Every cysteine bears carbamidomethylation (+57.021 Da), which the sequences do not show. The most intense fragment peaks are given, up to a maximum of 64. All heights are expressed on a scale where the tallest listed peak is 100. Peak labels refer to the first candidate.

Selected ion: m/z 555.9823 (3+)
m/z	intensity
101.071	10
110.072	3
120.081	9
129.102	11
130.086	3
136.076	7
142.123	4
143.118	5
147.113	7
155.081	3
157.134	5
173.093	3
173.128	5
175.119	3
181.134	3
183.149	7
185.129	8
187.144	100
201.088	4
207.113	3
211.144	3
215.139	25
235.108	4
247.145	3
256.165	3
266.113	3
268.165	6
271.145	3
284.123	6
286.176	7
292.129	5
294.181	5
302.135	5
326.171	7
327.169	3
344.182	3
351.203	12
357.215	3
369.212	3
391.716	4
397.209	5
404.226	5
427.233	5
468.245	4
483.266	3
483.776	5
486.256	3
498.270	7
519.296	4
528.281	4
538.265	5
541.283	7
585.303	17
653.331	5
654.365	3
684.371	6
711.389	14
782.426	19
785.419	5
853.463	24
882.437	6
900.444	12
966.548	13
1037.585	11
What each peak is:
m/z 175.12: y1
m/z 404.23: y4
m/z 541.28: y5
m/z 271.15: y5^2
m/z 654.37: y6
m/z 711.39: y7
m/z 782.43: y8
m/z 391.72: y8^2
m/z 853.46: y9
m/z 427.23: y9^2
m/z 966.55: y10
m/z 483.78: y10^2
m/z 1037.59: y11
m/z 519.30: y11^2
m/z 215.14: b2
m/z 344.18: b3
m/z 326.17: b3-18
m/z 397.21: b4-18
m/z 187.14: a2
m/z 155.08: AT-18 internal
m/z 157.13: LA-28 internal
m/z 173.09: AT internal
m/z 185.13: LA internal
m/z 201.09: EA internal
m/z 256.17: ALA internal
m/z 268.17: ATL-18 internal
m/z 284.12: EAT-18 internal
m/z 286.18: ATL internal
m/z 302.14: EAT internal
m/z 357.22: ATLA internal
m/z 110.07: Imm-H
Match: TIEATLALAAGLHTAGR
Reliability: very strong
Modified residues: none | Molecular formula: C72H124N22O23 | Monoisotopic mass: 1664.9210 Da | Mass error: +2.5 ppm | Intensity explained: 62% | Backbone bonds with an ion: 11 of 16 | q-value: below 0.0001 | Taxon: Chlamydomonas reinhardtii | Measured neutral mass: 1664.925 Da | Order not fixed by the main ion series: T1-I2, A4-L6, T14-G16
Another precursor seems to contribute: KYTYPIDTVSFGFK, 3+, precursor 555.96. Ions: y1 147.11, y2 294.18, y3 351.20, y4 498.27, y5 585.30, b5 653.33, y6 684.37, y7 785.42, y8 900.44

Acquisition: The specimen is from Chlamydomonas reinhardtii. Conditions of this sample: strain: 21gr (CC-1690, mt+); genotype: wild type; material: cilia. Digestion enzyme: trypsin. These are HCD spectra acquired on Q Exactive HF.